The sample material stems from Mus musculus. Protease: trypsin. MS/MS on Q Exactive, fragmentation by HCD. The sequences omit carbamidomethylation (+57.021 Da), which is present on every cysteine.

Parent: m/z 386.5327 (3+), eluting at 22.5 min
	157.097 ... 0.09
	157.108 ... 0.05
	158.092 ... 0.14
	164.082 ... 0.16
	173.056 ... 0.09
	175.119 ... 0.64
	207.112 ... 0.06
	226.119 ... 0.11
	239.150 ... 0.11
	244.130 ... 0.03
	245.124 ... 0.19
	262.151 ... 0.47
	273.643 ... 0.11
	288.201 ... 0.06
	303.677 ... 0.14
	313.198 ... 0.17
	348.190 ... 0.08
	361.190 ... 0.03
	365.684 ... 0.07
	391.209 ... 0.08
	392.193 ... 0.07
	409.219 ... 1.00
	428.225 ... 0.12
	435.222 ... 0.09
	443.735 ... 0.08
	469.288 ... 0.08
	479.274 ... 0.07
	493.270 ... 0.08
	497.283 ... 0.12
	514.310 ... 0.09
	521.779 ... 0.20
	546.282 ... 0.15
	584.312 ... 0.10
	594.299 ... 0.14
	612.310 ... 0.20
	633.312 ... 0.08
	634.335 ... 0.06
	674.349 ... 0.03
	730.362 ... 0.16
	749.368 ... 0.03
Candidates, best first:
1. N[+0.9840]GVRPSHFSR (confidence 99%)
Calculated monoisotopic mass: 1156.5738 Da
Precursor error: +2.2 ppm
Explained intensity: 81%
Bond coverage: 9 of 9
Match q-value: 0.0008
Source protein: Small ribosomal subunit protein eS19 (Rps19, Q9CZX8)
Residues: 85-94
Protein's organism: Mus musculus
Observed mass: 1156.576 Da
Order not fixed by the main ion series: none
Fragment matches:
	157.097 ... 0.09 (int. GV)
	157.108 ... 0.05 (y1-H2O)
	158.092 ... 0.14 (y1-NH3)
	164.082 ... 0.16 (?)
	173.056 ... 0.09 (b2)
	175.119 ... 0.64 (y1)
	207.112 ... 0.06 (?)
	226.119 ... 0.11 (?)
	239.150 ... 0.11 (?)
	244.130 ... 0.03 (a3)
	245.124 ... 0.19 (y2-NH3)
	262.151 ... 0.47 (y2)
	273.643 ... 0.11 (y4²⁺)
	288.201 ... 0.06 (?)
	303.677 ... 0.14 (?)
	313.198 ... 0.17 (int. GVR)
	348.190 ... 0.08 (y9³⁺)
	361.190 ... 0.03 (?)
	365.684 ... 0.07 (y6²⁺)
	391.209 ... 0.08 (y3-H2O)
	392.193 ... 0.07 (y3-NH3)
	409.219 ... 1.00 (y3)
	428.225 ... 0.12 (b4)
	435.222 ... 0.09 (y7-NH3²⁺)
	443.735 ... 0.08 (y7²⁺)
	469.288 ... 0.08 (?)
	479.274 ... 0.07 (?)
	493.270 ... 0.08 (y8²⁺)
	497.283 ... 0.12 (?)
	514.310 ... 0.09 (?)
	521.779 ... 0.20 (y9²⁺)
	546.282 ... 0.15 (y4)
	584.312 ... 0.10 (a6)
	594.299 ... 0.14 (b6-H2O)
	612.310 ... 0.20 (b6)
	633.312 ... 0.08 (y5)
	634.335 ... 0.06 (?)
	674.349 ... 0.03 (?)
	730.362 ... 0.16 (y6)
	749.368 ... 0.03 (b7)